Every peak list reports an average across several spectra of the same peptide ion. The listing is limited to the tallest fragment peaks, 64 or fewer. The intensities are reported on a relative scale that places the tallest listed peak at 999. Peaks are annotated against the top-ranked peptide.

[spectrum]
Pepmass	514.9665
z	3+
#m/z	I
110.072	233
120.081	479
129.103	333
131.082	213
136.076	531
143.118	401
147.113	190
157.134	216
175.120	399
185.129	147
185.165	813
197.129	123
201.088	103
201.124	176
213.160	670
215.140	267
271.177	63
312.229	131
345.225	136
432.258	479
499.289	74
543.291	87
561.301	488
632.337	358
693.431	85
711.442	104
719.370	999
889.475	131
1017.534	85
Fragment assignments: y1 +R 175.120, y3 +GI 345.225, y4 +S 432.258, y5 +E 561.301, y6 +A 632.337, y7 +S 719.370, y9 +GI 889.475, y11 +GA 1017.534, b2 +VL 213.160, b3 +V 312.229, b8 711.442, y2-NH3 271.177, y5-H2O 543.291, b8-H2O 693.431, a2 185.165, int. LT-H2O 197.129, int. AE 201.088, int. IS 201.124, int. LT 215.140
Peptide candidates:
1. VLVLTGAGISAESGIR [99%]
Modified residues: none
Share of listed intensity explained: 67%
From protein: NAD-dependent protein deacylase (cobB, P75960)
Residues: 43-58
Order taken from the database: V1-L2, L4-T5, G6-A7, G14-I15

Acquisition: The origin of the sample is Escherichia coli. Which fragmentation method? HCD.